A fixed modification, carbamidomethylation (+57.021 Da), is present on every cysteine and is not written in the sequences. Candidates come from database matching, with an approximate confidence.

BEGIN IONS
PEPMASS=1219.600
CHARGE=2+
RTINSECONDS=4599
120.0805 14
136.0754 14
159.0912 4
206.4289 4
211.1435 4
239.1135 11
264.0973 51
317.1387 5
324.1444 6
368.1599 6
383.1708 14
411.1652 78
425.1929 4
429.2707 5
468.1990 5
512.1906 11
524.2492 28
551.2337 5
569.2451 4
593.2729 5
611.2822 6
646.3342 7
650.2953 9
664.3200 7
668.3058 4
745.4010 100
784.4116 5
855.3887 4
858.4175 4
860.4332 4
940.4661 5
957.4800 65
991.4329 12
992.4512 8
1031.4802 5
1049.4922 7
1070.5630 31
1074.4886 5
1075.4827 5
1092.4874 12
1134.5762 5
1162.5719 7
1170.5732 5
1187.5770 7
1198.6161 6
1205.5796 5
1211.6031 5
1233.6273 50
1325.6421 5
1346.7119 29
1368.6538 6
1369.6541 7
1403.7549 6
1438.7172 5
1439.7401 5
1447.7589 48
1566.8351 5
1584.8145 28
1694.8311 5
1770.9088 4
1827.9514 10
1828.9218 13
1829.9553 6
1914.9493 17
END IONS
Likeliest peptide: (+43.01)-GYFLSGWHTIYLPDCRPLTV
How sure: almost certain, 99%
Alternative assignments: -
Chemical formula: C114H164N28O30S; Calculated monoisotopic mass: 2437.1889 Da; Explained intensity: 77%; Bonds covered: 14 of 19; Protein: Ficolin-1 (FCN1, O00602); Taxon: Homo sapiens; Observed mass: 2437.185 Da; Order not fixed by the main ion series: G1-Y2, C15-R16, P17-V20
Annotated peaks: F immonium (120.0805); Y immonium (136.0754); W immonium (159.0912); internal-LP (211.1435); internal-HT (239.1135); b2 (264.0973); internal-CR (317.1387); internal-WH (324.1444); a3 (383.1708); b3 (411.1652); internal-WHT (425.1929); y4 (429.2707); internal-SGWH (468.1990); b4 (524.2492); b5-H2O (593.2729); b5 (611.2822); b6-H2O (650.2953); b6 (668.3058); y6 (745.4010); y7 (860.4332); y8 (957.4800); b8 (991.4329); y9 (1070.5630); b9 (1092.4874); b10 (1205.5796); y10 (1233.6273); y11 (1346.7119); y12 (1447.7589); y13 (1584.8145); y14 (1770.9088); y16 (1914.9493)

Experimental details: In terms of species, the sample is from Homo sapiens. Sample details: clinical group: histologically normal; time: adult; material: monocytes; extract: basic reversed-phase peptide fractionation; method: basic reversed-phase fractionation, LTQ Orbitrap Elite; fraction: 06. The experiment used HCD for fragmentation.